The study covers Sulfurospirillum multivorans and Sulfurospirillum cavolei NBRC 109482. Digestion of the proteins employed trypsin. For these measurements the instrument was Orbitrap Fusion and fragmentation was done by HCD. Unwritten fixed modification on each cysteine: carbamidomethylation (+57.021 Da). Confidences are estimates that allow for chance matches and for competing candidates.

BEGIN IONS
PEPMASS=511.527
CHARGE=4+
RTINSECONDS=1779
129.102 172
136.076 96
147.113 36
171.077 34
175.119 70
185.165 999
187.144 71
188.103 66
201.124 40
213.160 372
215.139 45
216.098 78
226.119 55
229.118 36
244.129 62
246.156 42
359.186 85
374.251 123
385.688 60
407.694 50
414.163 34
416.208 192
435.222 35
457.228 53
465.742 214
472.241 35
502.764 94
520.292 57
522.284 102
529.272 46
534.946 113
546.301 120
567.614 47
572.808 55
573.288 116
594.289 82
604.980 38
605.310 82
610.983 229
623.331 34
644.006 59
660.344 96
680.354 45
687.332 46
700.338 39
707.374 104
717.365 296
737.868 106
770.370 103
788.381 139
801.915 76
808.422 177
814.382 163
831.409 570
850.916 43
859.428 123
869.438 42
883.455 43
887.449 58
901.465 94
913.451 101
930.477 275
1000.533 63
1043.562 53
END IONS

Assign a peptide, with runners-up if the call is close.
IVIDKDNTTIVNGNGDKAR, 0.99

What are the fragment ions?
y1 at 175.119, y2 at 246.156, y3 at 374.251, y5 at 546.301, y6 at 660.344, y7 at 717.365, y7++ at 359.186, y8 at 831.409, y8++ at 416.208, y9 at 930.477, y9++ at 465.742, y10 at 1043.562, y10++ at 522.284, y11++ at 572.808, y12++ at 623.331, y13++ at 680.354, y14++ at 737.868, y15++ at 801.915, y15+++ at 534.946, y16++ at 859.428, y16+++ at 573.288, y17+++ at 610.983, y18+++ at 644.006, b2 at 213.160, b9 at 1000.533, y5-NH3 at 529.272, y7-NH3 at 700.338, y8-NH3 at 814.382, y8-NH3++ at 407.694, y9-NH3 at 913.451, y9-NH3++ at 457.228, y16-NH3++ at 850.916, a2 at 185.165, internal-TI-CO at 187.144, internal-NT-CO at 188.103, internal-ID-CO at 201.124, internal-TI at 215.139, internal-NT at 216.098, internal-ID at 229.118, internal-DK at 244.129, internal-IDKD at 472.241

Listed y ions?
y1, y2, y3, y5, y6, y7, y8, y9, y10, y11, y12, y13, y14, y15, y16, y17 and y18.

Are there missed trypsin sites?
Yes, 2; the enzyme did not cut after K5 and K17.

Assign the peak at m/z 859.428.
Identity of m/z 859.428: y16++ - the last 16 residues (DKDNTTIVNGNGDKAR), charge 2+.

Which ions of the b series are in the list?
b2 and b9.